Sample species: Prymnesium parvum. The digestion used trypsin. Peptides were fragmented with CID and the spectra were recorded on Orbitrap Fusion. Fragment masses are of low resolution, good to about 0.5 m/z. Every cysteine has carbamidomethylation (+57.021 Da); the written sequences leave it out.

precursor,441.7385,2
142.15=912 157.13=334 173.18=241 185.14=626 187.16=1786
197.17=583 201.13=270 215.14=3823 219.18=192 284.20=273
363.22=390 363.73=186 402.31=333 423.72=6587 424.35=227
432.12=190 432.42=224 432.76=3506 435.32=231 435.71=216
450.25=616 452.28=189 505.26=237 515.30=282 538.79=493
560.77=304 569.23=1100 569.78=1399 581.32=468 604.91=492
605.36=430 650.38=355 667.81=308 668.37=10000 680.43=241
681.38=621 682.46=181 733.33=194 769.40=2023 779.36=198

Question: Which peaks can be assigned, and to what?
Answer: 450.25 [y4+] | 581.32 [y5+ +M] | 668.37 [y6+ +S] | 769.40 [y7+ +T] | 215.14 [b2+ +IT] | 650.38 [y6-H2O+] | 197.17 [b2-H2O+] | 284.20 [b3-H2O+] | 187.16 [a2+] | 432.76 [p-H2O++]

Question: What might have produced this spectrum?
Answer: ITSMGFVK - 99%

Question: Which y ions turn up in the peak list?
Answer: y4, y5, y6 and y7.